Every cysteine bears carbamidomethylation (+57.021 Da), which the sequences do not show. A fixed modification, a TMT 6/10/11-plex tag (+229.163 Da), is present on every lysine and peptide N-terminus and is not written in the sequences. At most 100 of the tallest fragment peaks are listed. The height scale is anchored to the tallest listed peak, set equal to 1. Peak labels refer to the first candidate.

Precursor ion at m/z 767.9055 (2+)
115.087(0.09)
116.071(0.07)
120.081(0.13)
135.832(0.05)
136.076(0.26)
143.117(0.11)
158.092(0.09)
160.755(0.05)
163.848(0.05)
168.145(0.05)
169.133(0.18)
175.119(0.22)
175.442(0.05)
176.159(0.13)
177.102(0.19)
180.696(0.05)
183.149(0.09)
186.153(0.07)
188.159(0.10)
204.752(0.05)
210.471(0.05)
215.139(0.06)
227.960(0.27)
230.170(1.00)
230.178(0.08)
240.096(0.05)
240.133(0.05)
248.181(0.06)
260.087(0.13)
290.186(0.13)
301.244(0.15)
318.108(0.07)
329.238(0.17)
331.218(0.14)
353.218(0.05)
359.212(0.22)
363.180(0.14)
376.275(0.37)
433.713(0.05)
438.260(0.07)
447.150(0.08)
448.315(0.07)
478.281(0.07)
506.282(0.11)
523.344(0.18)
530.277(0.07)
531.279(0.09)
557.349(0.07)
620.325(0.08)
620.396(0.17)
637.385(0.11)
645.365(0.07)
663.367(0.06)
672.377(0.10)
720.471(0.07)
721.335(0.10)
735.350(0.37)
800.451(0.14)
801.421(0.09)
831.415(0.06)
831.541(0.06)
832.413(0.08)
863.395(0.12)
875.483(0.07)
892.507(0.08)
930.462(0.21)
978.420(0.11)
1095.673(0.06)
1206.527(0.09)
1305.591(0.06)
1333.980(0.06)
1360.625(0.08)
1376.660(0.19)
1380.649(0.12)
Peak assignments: y1 (376.275); y2 (523.344); y3 (637.385); y4 (800.451); b1 (359.212); b2 (506.282); b3 (620.325); b4 (735.350); a1 (331.218); a2 (478.281); immonium F (120.081); immonium Y (136.076); intact tag (230.170)
Sequence: EFNDYNFK (fairly high, 90%)
Formula: C66[13C]8H105N13[15N]2O20 | Matched intensity: 36% | Bond coverage: 7 of 7 | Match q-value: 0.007 | Residues the ladder does not order: none

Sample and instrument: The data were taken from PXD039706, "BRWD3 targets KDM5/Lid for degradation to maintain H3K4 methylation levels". The sample material stems from Drosophila melanogaster. Conditions of this sample: material: embryos; time: 18-24 h after egg laying; extract: anti-HA immunoprecipitation; mixed conditions: BRWD3-HA IP and Oregon-R control IP, 3 replicates each. Digestion was done with trypsin. Instrument = Orbitrap Fusion; fragmentation = HCD.